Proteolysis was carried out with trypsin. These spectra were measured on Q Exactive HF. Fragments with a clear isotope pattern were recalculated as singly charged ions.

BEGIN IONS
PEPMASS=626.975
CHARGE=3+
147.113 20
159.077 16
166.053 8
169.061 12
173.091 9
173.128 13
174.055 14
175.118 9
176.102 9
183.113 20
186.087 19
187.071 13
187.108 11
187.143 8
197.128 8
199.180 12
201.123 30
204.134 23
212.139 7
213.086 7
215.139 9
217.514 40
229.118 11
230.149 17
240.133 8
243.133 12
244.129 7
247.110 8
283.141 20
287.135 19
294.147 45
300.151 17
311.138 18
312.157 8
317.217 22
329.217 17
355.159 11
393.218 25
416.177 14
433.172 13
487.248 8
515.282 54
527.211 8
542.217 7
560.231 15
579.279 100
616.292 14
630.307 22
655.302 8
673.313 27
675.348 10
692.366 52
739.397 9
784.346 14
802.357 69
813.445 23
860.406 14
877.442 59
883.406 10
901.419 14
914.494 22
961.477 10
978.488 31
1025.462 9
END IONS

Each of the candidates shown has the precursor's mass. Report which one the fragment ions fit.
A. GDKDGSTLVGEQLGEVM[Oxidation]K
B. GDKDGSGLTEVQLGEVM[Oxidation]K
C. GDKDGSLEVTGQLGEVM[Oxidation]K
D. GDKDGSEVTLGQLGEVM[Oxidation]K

C fits best. How many b and y ions does each candidate match? 7 for A, 7 for B, 12 for C and 8 for D.

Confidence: confident, 99%
Ion assignments:
* 147.113 = y1
* 159.077 = int(TG)
* 169.061 = int(GE-H2O)
* 173.128 = int(SL-CO)
* 183.113 = int(SL-H2O)
* 186.087 = int(GQ)
* 187.071 = int(GE)
* 201.123 = int(SL)
* 215.139 = int(LE-CO)
* 229.118 = int(EV)
* 230.149 = y2-CH4SO
* 243.133 = int(LE)
* 244.129 = int(DK)
* 247.110 = int(VM[Oxidation])
* 283.141 = b3-H2O
* 287.135 = int(TGQ)
* 294.147 = y2
* 329.217 = y3-CH4SO
* 393.218 = y3
* 416.177 = b4
* 433.172 = int(GEVM[Oxidation])
* 515.282 = y5-CH4SO
* 542.217 = b6-H2O
* 560.231 = b6
* 579.279 = y5
* 655.302 = b7-H2O
* 673.313 = b7
* 692.366 = y6
* 784.346 = b8-H2O
* 802.357 = b8
* 813.445 = y8-CH4SO
* 877.442 = y8
* 883.406 = b9-H2O
* 901.419 = b9
* 914.494 = y9-CH4SO
* 978.488 = y9